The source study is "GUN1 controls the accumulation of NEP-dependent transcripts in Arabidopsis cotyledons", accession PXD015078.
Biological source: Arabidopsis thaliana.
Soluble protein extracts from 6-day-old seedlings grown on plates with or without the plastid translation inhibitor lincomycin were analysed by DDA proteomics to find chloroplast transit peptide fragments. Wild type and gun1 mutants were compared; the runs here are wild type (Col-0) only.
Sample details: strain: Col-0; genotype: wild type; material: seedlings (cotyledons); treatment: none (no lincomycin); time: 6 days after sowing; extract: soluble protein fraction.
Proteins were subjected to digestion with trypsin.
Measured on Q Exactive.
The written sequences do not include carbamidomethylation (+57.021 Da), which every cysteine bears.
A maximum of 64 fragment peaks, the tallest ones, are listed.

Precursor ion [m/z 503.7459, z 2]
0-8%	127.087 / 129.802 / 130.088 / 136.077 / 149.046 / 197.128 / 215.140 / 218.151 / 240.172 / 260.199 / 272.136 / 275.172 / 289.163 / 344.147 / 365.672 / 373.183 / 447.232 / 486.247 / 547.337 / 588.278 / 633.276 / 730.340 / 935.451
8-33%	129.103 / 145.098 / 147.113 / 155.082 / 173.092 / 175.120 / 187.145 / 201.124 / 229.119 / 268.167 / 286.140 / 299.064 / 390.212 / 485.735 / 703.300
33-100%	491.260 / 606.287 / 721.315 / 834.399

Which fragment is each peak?
145.098 = a2, 155.082 = b2-H2O, 173.092 = b2, 175.120 = y1, 187.145 = internal-TL-CO, 197.128 = internal-TL-H2O, 201.124 = internal-LD-CO, 215.140 = internal-TL, 229.119 = internal-LD, 268.167 = b3-H2O, 272.136 = y2-NH3, 289.163 = y2, 344.147 = internal-LDD, 373.183 = y3-NH3, 390.212 = y3, 491.260 = y4, 588.278 = y5-H2O, 606.287 = y5, 703.300 = y6-H2O, 721.315 = y6, 834.399 = y7, 935.451 = y8

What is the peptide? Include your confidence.
ATLDDTTNR
Probability: 0.99
Other possibilities: none

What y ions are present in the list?
y1, y2, y3, y4, y5, y6, y7 and y8.